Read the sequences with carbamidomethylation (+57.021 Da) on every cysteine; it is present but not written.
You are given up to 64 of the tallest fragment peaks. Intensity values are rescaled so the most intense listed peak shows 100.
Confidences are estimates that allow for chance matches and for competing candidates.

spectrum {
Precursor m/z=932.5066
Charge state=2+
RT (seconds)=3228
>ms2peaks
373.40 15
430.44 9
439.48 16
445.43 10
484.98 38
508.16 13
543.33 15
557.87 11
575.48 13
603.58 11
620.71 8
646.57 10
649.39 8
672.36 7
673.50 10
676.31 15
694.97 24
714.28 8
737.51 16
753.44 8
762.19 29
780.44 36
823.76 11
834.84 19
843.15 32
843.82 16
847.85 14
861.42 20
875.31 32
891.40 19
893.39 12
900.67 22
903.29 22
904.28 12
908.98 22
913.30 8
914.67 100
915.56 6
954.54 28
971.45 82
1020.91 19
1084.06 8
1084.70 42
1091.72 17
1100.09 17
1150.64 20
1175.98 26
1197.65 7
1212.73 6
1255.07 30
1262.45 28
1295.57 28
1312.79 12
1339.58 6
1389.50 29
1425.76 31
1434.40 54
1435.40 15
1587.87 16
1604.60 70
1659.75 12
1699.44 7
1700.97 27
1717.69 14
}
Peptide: GM[Oxidation]SFLDLIQEGNLGLIK
How sure: probable
Formula: C83H138N20O26S
Mass error: +9.4 ppm
Share of listed intensity explained: 45%
Bonds covered: 13 of 16
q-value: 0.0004
Marked peaks: y3 at 373.40 | y4 at 430.44 | y5 at 543.33 | b6-H2O at 649.39 | y7 at 714.28 | b7-H2O at 762.19 | b7 at 780.44 | y8 at 843.15 | b8-H2O at 875.31 | b8 at 893.39 | y9-NH3 at 954.54 | y9 at 971.45 | y10 at 1084.70 | b10 at 1150.64 | y11 at 1197.65 | y12-NH3 at 1295.57 | y12 at 1312.79 | y13 at 1425.76 | b13 at 1434.40 | b13 isotope at 1435.40 | b15 at 1604.60 | y15 at 1659.75 | b16 at 1717.69

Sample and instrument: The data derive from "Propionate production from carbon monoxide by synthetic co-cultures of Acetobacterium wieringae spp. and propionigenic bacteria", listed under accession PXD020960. Organisms in this study: Acetobacterium wieringae and Anaerotignum neopropionicum DSM 3847. Sample conditions: strain: Acetobacterium wieringae strain JM + Anaerotignum neopropionicum DSM 3847; material: cell pellet; treatment: carbon monoxide with 20 mM acetate; medium: basal medium with 1 mM formate, 0.1 g/L yeast extract, 20 mM acetate, CO/N2/CO2 (50:30:20) headspace; time: day 15; extract: SDS lysate, in-gel trypsin digest; fraction: gel slice 2. Proteins were cut into peptides with trypsin. Mass spectrometer LTQ Orbitrap, fragmentation CID. Fragment m/z values are accurate only to about 0.5.